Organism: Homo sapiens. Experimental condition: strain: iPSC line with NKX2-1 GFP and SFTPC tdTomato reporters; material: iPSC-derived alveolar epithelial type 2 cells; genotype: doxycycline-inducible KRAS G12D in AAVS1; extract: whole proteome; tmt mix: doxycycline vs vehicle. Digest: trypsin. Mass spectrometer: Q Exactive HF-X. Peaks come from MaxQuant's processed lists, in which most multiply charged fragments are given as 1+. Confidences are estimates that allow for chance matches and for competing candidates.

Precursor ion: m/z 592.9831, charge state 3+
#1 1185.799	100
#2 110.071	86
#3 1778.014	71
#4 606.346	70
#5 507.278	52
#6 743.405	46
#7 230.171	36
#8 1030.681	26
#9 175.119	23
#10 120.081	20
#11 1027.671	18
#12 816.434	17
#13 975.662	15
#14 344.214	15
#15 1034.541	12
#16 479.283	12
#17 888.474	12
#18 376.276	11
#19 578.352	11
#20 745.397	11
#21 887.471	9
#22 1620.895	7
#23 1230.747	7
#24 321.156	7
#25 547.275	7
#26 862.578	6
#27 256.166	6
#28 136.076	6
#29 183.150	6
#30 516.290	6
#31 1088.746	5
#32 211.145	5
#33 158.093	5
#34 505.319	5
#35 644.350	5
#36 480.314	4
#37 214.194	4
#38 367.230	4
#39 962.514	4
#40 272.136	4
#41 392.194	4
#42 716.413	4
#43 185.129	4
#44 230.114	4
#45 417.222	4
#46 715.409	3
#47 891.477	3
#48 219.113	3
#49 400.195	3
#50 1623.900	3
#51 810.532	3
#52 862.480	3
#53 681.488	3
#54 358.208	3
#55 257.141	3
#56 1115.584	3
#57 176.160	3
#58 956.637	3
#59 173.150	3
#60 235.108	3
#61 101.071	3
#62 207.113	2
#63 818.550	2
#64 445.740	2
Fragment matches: 175.12 [y1] | 417.22 [y3] | 516.29 [y4] | 644.35 [y5] | 745.40 [y6] | 816.43 [y7] | 887.47 [y8] | 1034.54 [y9] | 344.21 [b1] | 507.28 [b2] | 606.35 [b3] | 743.41 [b4] | 445.74 [b5^2] | 158.09 [y1-NH3] | 272.14 [y2-NH3] | 400.20 [y3-NH3] | 1115.58 [b8-H2O] | 479.28 [a2] | 578.35 [a3] | 715.41 [a4] | 219.11 [int(FA)] | 230.11 [int(TQ)] | 101.07 [imm. Q] | 110.07 [imm. H] | 120.08 [imm. F] | 136.08 [imm. Y] | 230.17 [tag ion]
Sequence: (+229.16)-NYVHFAATQVQNR
Reliability: very high, 99%
Monoisotopic mass: 1775.9270 Da; Error: +0.3 ppm; Backbone bonds with an ion: 11 of 12; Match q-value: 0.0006; Organism: Homo sapiens; Precursor neutral mass: 1775.927 Da; Order not fixed by the main ion series: Q11-N12